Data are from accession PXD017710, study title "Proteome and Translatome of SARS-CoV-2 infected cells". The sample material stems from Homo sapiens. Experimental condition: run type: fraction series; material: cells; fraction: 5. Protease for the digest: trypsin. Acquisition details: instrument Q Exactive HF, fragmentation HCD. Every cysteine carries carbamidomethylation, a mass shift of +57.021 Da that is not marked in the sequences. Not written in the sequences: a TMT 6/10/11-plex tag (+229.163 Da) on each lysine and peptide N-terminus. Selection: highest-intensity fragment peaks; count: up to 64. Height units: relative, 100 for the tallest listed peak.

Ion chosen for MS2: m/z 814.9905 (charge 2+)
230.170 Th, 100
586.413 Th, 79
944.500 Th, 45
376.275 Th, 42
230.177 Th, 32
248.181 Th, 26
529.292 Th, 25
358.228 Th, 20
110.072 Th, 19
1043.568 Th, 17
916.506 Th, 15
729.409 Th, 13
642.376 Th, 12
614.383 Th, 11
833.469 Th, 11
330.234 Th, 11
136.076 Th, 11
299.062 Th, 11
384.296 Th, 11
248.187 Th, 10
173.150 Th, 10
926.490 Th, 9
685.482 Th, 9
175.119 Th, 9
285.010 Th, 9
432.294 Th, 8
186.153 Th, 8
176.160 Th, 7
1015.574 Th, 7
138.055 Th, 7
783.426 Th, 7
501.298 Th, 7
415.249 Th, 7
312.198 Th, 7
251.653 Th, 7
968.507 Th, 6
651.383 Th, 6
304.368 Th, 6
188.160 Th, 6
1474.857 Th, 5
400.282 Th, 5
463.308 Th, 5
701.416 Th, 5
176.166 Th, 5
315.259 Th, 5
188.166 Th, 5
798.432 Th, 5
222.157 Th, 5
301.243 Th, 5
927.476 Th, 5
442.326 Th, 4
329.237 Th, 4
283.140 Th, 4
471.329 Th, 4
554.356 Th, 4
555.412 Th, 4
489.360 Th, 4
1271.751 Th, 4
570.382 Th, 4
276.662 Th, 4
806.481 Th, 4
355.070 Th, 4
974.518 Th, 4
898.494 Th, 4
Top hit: QGNLSSQVPLK [0.99]
Mods: only the fixed ones; Precursor mass error: +0.1 ppm; Cleavages seen: 9 of 10; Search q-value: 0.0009; Protein match: DNA-dependent protein kinase catalytic subunit (PRKDC, P78527); Taxon: Homo sapiens; Neutral mass: 1627.966 Da; Residues the ladder does not order: S6-Q7
Annotation: [(230.170, "whole tag"), (586.413, "y3"), (944.500, "b7"), (376.275, "y1"), (529.292, "b3"), (358.228, "b1"), (1043.568, "b8"), (916.506, "a7"), (729.409, "b5"), (642.376, "b4"), (614.383, "a4"), (330.234, "a1"), (926.490, "b7-H2O"), (685.482, "y4"), (1015.574, "a8"), (501.298, "a3"), (415.249, "b2"), (701.416, "a5"), (798.432, "b6-H2O"), (927.476, "b7-NH3"), (489.360, "y2"), (1271.751, "y10"), (806.481, "prec-NH3++")]